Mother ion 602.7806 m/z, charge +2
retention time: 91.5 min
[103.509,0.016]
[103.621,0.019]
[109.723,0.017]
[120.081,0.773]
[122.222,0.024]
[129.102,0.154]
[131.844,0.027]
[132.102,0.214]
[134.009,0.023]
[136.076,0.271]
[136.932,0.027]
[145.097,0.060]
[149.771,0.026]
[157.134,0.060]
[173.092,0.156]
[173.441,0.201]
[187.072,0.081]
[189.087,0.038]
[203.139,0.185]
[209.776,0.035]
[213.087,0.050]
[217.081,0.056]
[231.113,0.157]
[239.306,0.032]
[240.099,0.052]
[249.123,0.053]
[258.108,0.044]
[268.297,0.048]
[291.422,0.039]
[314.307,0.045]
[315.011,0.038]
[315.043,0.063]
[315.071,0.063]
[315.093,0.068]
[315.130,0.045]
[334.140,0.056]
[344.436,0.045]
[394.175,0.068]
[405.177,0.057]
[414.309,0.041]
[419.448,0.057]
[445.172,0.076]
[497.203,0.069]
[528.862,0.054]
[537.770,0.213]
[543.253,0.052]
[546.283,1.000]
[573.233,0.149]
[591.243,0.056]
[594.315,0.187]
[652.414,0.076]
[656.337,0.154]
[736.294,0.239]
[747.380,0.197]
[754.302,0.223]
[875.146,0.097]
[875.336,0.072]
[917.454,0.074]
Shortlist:
1) QEFGEYFTAI (confident, 99%)
Molecular formula: C57H77N11O18
Calculated monoisotopic mass: 1203.5448 Da
Precursor error: +1.5 ppm
Matched intensity: 37%
Bond coverage: 6 of 9
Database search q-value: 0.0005
Order taken from the database: Q1-E2, G4-E5, F7-T8
Ions assigned: 132.102: y1; 203.139: y2; 258.108: b2; 405.177: b3; 591.243: b5; 754.302: b6; 240.099: b2-H2O; 445.172: b4-NH3; 573.233: b5-H2O; 736.294: b6-H2O; 334.140: int EFG; 497.203: int FGEY; 120.081: imm F; 136.076: imm Y

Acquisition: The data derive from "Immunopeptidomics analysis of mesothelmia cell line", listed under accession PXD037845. Organism: Homo sapiens. No protease was added before measurement. MS/MS acquired on Orbitrap Fusion.